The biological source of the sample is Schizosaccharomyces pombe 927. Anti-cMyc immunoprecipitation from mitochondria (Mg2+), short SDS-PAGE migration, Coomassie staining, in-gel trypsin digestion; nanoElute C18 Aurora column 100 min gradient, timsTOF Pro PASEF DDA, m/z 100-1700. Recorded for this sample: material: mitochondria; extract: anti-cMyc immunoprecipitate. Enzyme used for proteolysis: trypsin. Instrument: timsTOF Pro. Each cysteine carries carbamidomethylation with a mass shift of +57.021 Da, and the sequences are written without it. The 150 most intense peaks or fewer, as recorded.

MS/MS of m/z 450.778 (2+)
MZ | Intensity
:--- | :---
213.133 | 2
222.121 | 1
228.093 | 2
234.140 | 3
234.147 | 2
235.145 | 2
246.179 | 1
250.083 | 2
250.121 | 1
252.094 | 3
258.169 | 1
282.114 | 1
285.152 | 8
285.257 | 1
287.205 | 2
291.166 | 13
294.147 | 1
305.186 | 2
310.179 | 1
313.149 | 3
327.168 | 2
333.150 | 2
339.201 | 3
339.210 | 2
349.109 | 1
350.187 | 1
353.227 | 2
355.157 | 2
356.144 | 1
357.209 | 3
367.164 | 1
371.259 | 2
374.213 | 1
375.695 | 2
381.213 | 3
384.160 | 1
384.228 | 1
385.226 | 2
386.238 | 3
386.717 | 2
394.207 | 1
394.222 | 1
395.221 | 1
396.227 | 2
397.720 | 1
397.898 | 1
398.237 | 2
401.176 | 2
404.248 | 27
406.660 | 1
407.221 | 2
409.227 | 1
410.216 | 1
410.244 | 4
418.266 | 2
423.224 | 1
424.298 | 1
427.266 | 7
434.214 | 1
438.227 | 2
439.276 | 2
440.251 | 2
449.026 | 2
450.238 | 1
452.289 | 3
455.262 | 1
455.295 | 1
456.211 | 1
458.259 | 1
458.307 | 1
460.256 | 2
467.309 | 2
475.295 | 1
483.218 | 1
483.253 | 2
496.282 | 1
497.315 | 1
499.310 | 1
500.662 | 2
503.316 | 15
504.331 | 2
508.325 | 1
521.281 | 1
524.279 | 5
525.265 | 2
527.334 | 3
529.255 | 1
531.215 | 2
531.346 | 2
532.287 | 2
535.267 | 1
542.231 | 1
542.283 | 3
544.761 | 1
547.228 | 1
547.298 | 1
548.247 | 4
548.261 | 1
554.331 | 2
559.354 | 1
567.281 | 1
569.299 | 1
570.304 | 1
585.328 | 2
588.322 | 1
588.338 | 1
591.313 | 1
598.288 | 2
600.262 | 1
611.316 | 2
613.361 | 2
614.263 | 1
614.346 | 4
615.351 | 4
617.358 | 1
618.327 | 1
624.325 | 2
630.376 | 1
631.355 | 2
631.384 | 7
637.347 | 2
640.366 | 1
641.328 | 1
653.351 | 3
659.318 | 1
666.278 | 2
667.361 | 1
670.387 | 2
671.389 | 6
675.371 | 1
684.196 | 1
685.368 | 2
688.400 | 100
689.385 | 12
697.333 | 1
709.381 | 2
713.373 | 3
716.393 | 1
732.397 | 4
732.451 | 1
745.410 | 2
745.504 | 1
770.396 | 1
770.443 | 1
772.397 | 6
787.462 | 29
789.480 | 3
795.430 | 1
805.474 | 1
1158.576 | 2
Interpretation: LVGQVLGSK (prob. 99%)
PTMs: none | Elemental formula: C40H73N11O12 | Monoisotopic mass: 899.5440 Da | Share of listed intensity explained: 48% | Bond coverage: 7 of 8 | Source protein: Eukaryotic translation initiation factor 2 subunit gamma (tif213, Q09130) | Observed mass: 899.541 Da | Residues whose order the peaks leave open: S8-K9
Fragment ions:
  688.40 y7+
  787.46 y8+
  404.25 y4+
  503.32 y5+
  291.17 y3+
  285.15 int(VGQ)
  631.38 y6+
  614.35 y6-NH3+
  381.21 b4-NH3+
  386.24 y4-H2O+
  357.21 int(VLGS)
  670.39 y7-H2O+
  398.24 b4+
  613.36 y6-H2O+
  234.15 y2+
  385.23 y8-H2O++
  770.44 y8-NH3+
  497.32 b5+